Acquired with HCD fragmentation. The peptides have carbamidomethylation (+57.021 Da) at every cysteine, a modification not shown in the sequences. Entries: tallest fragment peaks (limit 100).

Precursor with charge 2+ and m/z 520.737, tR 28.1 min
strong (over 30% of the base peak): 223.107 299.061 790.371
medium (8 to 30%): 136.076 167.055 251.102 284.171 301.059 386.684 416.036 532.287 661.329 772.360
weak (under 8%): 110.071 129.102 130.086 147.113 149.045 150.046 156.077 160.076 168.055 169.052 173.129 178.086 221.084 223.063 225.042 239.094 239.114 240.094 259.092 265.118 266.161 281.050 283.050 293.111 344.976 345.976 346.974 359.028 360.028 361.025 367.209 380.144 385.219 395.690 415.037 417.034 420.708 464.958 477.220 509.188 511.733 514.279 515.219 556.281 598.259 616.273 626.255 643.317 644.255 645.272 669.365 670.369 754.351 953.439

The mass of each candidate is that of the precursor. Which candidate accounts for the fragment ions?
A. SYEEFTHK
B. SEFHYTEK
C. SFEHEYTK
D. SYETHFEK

Choice A (SYEEFTHK). Matched b and y ions by option: 12 for A, 3 for B, 3 for C and 8 for D.

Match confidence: 99%
Matched peaks: 110.071 is H immonium; 129.102 is y1-18; 130.086 is y1-17; 136.076 is Y immonium; 147.113 is y1; 223.107 is a2; 239.114 is TH internal; 251.102 is b2; 259.092 is EE internal; 265.118 is YE-28 internal; 266.161 is y2-18; 284.171 is y2; 293.111 is YE internal; 367.209 is y3-18; 380.144 is b3; 385.219 is y3; 386.684 is y6-18(2+); 395.690 is y6(2+); 477.220 is y7(2+); 509.188 is b4; 511.733 is precursor-18(2+); 514.279 is y4-18; 532.287 is y4; 643.317 is y5-18; 661.329 is y5; 772.360 is y6-18; 790.371 is y6; 953.439 is y7